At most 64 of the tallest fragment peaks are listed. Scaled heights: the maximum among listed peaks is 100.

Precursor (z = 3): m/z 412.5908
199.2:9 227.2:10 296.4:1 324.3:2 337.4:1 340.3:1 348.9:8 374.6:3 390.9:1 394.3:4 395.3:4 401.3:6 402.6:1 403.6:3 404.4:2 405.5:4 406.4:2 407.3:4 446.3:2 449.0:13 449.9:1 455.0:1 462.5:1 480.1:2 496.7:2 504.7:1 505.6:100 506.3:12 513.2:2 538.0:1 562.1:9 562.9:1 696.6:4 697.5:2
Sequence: LLISLPAIHMK [almost certain, 99%]
Molecular formula: C58H102N14O13S | Bonds covered: 5 of 10 | Observed mass: 1234.751 Da
Annotation:
696.6 y6+
348.9 y6++
405.5 y7++
449.0 y8++
505.6 y9++
562.1 y10++
227.2 b2+
199.2 a2+
697.5 y6+ iso1

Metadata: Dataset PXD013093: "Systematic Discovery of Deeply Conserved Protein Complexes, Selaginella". The specimen is from Selaginella moellendorffii. Conditions of this sample: run type: fraction series; material: green tissue; extract: native protein extract, size exclusion chromatography; fraction: SEC fraction 26. Proteins were subjected to digestion with trypsin. Run on Orbitrap Fusion Lumos. MS2 resolution: low (0.5 m/z tolerance).